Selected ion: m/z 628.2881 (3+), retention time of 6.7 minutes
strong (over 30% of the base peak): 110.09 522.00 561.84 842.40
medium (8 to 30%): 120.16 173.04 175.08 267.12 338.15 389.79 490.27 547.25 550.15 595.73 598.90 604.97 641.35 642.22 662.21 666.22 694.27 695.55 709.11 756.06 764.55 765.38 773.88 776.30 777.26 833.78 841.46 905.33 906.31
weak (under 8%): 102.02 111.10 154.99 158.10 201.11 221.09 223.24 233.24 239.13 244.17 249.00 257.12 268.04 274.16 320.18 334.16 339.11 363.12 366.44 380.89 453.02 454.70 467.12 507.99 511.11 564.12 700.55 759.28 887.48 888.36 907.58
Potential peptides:
* AEHENLFHENDC[+57.0215]IVR	firm, 99%
Theoretical neutral mass: 1881.8428 Da
Backbone bonds with an ion: 12 of 14
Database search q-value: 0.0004
Fragment ions: 110.09 [immonium H] | 522.00 [y8++] | 561.84 [y13+++] | 906.31 [y14++] | 905.33 [y7] | 547.25 [y4] | 776.30 [y6] | 173.04 [a2] | 175.08 [y1] | 338.15 [b3] | 120.16 [immonium F] | 709.11 [y11++] | 666.22 [a6] | 595.73 [y9++] | 662.21 [y5] | 841.46 [b7] | 694.27 [b6] | 320.18 [b3-H2O] | 201.11 [b2] | 274.16 [y2] | 759.28 [y6-NH3] | 257.12 [y2-NH3] | 564.12 [b5-NH3] | 888.36 [y7-NH3] | 467.12 [b4] | 158.10 [y1-NH3]

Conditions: Digested with trypsin. Measurements were performed with Orbitrap Fusion Lumos as the instrument. Fragment masses are of low resolution, good to about 0.5 m/z.